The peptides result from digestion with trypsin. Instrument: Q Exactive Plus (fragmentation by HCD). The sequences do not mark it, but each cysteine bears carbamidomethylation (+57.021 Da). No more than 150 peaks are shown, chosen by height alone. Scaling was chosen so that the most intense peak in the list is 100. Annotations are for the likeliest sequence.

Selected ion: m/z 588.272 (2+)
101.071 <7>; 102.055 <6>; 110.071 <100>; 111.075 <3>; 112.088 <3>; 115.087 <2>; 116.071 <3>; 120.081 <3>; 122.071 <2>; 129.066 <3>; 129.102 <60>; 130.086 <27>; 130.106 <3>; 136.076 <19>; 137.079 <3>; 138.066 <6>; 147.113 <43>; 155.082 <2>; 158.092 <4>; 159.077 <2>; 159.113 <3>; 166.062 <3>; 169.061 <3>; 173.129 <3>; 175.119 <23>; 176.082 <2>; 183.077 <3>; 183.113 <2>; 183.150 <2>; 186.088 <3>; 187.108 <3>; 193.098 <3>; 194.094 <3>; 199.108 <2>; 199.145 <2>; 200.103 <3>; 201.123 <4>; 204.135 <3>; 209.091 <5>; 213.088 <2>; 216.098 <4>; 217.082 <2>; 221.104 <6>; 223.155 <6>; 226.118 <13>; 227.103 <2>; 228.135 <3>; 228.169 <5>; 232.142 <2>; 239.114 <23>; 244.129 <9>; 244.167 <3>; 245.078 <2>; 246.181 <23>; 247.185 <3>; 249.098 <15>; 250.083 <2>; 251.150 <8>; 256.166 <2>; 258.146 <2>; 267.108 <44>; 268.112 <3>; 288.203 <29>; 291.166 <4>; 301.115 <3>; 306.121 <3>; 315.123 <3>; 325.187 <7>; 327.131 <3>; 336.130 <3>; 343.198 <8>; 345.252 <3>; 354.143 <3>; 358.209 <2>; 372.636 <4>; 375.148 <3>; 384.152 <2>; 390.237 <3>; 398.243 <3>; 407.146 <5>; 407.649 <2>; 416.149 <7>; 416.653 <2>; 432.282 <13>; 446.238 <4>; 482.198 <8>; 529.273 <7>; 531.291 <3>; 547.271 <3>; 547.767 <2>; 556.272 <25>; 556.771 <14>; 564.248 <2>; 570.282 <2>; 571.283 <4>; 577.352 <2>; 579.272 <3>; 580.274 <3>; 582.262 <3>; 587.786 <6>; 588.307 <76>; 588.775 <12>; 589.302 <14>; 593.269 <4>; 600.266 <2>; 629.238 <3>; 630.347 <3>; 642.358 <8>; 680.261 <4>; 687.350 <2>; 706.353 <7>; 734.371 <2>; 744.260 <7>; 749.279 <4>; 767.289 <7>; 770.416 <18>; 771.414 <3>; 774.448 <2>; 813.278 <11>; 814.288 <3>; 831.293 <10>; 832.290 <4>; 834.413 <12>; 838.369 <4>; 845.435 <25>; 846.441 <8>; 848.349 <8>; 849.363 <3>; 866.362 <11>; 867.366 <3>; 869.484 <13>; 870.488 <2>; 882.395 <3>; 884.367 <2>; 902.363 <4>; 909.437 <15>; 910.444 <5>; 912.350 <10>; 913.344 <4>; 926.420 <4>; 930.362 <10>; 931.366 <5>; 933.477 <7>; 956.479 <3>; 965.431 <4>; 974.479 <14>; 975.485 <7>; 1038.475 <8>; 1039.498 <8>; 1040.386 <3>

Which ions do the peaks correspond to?
m/z 101.071: immonium Q
m/z 102.055: immonium E
m/z 110.071: immonium H
m/z 111.075: immonium H isotope
m/z 129.102: y1-H2O
m/z 130.086: y1-NH3
m/z 130.106: y1-H2O isotope
m/z 147.113: y1
m/z 159.113: internal SV-CO
m/z 187.108: internal SV
m/z 199.145: internal VV
m/z 216.098: internal SQ
m/z 217.082: internal ES
m/z 228.169: y2-H2O
m/z 239.114: a2
m/z 246.181: y2
m/z 247.185: y2 isotope
m/z 249.098: b2-H2O
m/z 267.108: b2
m/z 268.112: b2 isotope
m/z 315.123: b5 2+
m/z 336.130: b3-H2O
m/z 345.252: y3
m/z 354.143: b3
m/z 372.636: b6 2+
m/z 407.146: b7-H2O 2+
m/z 407.649: b7-H2O 2+ isotope
m/z 416.149: b7 2+
m/z 416.653: b7 2+ isotope
m/z 432.282: y4
m/z 482.198: b4
m/z 556.272: precursor-CH4SO 2+
m/z 556.771: precursor-CH4SO 2+ isotope
m/z 579.272: precursor-H2O 2+
m/z 629.238: b5
m/z 630.347: y6-CH4SO
m/z 680.261: b6-CH4SO
m/z 744.260: b6
m/z 813.278: b7-H2O
m/z 814.288: b7-H2O isotope
m/z 831.293: b7
m/z 832.290: b7 isotope
m/z 845.435: y8-CH4SO
m/z 846.441: y8-CH4SO isotope
m/z 866.362: b8-CH4SO
m/z 867.366: b8-CH4SO isotope
m/z 902.363: a8
m/z 909.437: y8
m/z 910.444: y8 isotope
m/z 912.350: b8-H2O
m/z 930.362: b8
m/z 931.366: b8 isotope
m/z 965.431: b9-CH4SO
m/z 974.479: y9-CH4SO
m/z 975.485: y9-CH4SO isotope
m/z 1038.475: y9

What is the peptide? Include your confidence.
HESQM[Oxidation]DSVVK (99%)

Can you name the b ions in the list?
b2, b3, b4, b5, b6, b7 and b8.

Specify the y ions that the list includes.
y1, y2, y3, y4, y8 and y9.

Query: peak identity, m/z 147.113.
The peak at m/z 147.113 comes from y1, that is, the last residue (K), charge 1+.

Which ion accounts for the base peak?
The peak at m/z 110.071 belongs to immonium H, i.e. the immonium ion of histidine.